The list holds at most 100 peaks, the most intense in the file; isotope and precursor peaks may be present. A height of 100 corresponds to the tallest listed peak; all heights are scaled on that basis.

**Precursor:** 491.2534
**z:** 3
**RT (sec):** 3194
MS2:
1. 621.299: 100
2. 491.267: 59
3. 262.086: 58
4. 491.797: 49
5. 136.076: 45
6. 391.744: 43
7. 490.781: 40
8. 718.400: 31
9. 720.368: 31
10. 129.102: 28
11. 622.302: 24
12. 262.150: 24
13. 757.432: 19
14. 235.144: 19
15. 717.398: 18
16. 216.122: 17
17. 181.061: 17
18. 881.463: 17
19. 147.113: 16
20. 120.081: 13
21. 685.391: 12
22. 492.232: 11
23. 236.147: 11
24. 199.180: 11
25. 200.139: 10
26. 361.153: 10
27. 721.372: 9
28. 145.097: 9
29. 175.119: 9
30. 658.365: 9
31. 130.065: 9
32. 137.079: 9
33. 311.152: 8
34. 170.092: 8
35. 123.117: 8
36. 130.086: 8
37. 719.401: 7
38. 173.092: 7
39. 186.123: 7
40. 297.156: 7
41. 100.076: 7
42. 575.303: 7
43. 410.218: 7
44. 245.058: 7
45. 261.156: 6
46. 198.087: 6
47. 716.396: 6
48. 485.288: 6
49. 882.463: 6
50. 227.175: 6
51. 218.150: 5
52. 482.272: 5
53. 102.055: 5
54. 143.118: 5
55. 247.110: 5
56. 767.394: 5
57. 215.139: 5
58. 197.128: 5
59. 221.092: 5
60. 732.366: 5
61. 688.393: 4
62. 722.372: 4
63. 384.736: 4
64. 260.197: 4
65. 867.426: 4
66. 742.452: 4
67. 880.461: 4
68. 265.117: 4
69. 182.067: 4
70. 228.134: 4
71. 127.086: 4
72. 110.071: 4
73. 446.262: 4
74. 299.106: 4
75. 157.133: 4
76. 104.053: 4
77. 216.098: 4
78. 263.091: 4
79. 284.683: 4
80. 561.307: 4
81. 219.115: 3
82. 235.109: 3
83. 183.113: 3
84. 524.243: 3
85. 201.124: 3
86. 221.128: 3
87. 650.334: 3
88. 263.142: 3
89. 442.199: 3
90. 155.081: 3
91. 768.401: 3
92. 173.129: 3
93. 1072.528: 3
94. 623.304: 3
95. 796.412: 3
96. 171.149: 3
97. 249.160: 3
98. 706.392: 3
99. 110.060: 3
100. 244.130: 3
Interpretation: none found
Observed mass: 1470.738 Da

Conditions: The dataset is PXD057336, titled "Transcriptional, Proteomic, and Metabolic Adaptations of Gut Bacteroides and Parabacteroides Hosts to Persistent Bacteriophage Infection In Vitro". Peptides were produced with trypsin as the protease. Acquisition: HCD on Orbitrap Exploris 480.